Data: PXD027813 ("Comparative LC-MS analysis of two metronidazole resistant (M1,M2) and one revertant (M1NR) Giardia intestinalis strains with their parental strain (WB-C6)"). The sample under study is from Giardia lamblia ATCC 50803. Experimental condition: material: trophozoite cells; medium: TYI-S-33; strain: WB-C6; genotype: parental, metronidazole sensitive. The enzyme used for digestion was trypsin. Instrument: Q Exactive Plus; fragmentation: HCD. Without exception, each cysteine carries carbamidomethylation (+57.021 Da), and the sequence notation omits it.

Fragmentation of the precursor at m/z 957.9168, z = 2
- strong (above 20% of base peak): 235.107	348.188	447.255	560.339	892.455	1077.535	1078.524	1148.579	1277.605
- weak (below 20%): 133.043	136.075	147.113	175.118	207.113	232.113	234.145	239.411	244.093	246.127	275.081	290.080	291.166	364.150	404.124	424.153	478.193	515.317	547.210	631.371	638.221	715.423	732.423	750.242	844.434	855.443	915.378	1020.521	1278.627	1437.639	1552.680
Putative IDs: {"YAENCEAGQCTAIVGGSK": "99%"}
Modifications: only the fixed ones | Molecular formula: C77H123N23O30S2 | Precursor mass error: -3.0 ppm | Intensity explained: 84% | Bonds covered: 16 of 17 | Protein's organism: Giardia intestinalis
Fragment assignments: imm(C(cam)) (133.043) | imm(Y) (136.075) | y1 (147.113) | a2 (207.113) | y2 (234.145) | b2 (235.107) | internal-EN (244.093) | internal-NC (275.081) | internal-CE (290.080) | y3 (291.166) | y4 (348.188) | b3 (364.150) | internal-ENC (404.124) | y5 (447.255) | b4 (478.193) | y6 (560.339) | y7 (631.371) | b5 (638.221) | y8 (732.423) | b6-NH3 (750.242) | y9 (892.455) | y10 (1020.521) | y11 (1077.535) | y12 (1148.579) | y13 (1277.605) | y14 (1437.639)